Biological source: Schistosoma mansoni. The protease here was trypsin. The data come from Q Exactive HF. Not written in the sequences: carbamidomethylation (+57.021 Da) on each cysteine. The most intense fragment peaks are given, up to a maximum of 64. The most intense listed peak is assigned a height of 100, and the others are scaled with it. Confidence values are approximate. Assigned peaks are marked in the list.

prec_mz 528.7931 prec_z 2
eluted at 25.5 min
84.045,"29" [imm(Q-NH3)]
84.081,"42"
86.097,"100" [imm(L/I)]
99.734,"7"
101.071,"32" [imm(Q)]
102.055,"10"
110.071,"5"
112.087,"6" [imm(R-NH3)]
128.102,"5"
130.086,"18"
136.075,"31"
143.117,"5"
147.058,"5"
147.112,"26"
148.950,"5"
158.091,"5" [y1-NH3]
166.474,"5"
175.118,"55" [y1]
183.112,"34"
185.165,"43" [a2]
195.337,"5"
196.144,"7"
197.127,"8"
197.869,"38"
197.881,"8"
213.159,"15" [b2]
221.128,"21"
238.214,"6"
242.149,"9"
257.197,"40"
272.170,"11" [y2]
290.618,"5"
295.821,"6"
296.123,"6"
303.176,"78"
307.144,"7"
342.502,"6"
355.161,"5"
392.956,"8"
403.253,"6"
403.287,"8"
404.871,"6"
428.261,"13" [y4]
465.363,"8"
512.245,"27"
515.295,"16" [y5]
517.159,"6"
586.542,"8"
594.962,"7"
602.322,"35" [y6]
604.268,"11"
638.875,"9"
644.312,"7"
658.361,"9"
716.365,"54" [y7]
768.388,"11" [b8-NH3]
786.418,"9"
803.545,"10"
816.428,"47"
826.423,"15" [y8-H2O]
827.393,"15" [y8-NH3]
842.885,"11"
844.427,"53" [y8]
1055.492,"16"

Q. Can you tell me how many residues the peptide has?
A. Number of residues: 10.

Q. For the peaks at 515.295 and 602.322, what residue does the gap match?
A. The match is serine (S): gap 87.027, residue mass 87.032.

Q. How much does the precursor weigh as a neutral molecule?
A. Taking the proton mass 1.00728 off the m/z and then multiplying by 2 gives 1055.572 Da.

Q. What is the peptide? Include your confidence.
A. VLQNSSGVPR
Estimated confidence: 0.99
Lower-ranked matches: nothing close

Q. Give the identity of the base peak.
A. m/z 86.097, ion imm(L/I), the immonium ion of leucine or isoleucine.